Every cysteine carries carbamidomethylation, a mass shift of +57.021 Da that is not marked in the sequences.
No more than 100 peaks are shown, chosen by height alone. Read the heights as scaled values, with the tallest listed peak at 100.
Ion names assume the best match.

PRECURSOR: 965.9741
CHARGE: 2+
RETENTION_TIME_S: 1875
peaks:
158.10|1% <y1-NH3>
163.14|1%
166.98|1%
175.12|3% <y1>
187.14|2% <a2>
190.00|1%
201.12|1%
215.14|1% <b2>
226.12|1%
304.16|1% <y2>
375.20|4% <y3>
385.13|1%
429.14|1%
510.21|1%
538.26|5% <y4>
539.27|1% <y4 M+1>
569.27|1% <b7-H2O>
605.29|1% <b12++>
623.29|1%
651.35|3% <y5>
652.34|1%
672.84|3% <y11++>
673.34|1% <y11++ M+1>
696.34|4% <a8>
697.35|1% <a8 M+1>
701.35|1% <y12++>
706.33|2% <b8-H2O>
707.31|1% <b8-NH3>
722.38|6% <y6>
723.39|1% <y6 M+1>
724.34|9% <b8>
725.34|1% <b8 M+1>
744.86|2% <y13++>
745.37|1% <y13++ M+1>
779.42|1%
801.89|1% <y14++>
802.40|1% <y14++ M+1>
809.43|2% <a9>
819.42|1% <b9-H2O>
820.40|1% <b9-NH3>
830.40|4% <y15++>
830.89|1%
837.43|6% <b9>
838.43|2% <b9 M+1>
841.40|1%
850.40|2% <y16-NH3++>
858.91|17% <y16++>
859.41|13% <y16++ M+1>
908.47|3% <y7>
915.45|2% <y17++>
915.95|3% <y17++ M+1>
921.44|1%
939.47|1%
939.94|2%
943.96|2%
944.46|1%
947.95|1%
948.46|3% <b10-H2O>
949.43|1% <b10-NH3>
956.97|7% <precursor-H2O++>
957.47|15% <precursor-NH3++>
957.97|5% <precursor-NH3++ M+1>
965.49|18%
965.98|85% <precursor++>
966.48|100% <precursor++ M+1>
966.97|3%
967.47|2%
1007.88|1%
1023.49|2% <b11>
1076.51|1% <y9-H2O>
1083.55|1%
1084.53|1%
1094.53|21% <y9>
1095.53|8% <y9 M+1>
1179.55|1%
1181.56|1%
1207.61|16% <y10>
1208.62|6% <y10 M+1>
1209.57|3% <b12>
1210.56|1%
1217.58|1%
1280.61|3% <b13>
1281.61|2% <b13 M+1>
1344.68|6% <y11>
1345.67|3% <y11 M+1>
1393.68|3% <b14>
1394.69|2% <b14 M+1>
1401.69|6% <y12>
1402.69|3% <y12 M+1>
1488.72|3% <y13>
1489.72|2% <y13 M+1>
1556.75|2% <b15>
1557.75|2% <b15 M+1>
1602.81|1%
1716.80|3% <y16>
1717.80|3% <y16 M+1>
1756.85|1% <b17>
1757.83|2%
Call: TLGGNSGHIEGWALYAER, 99%
Mods: none; Elemental formula: C85H127N25O27; Error: +0.2 ppm; Intensity explained: 90%; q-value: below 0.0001; Neutral mass: 1929.934 Da; Order not shown by the fragments: E10-G11

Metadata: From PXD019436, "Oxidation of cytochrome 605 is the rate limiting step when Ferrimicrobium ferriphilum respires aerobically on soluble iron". Sampled organism(s): Ferrimicrobium acidiphilum DSM 19497. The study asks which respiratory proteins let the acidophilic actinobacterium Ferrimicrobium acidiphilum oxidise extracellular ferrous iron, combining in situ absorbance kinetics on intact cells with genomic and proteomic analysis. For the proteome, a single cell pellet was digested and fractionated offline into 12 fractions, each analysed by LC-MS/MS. Sample conditions: strain: DSM 19497; material: cells. Proteins were digested with trypsin. These are HCD spectra acquired on Orbitrap Fusion.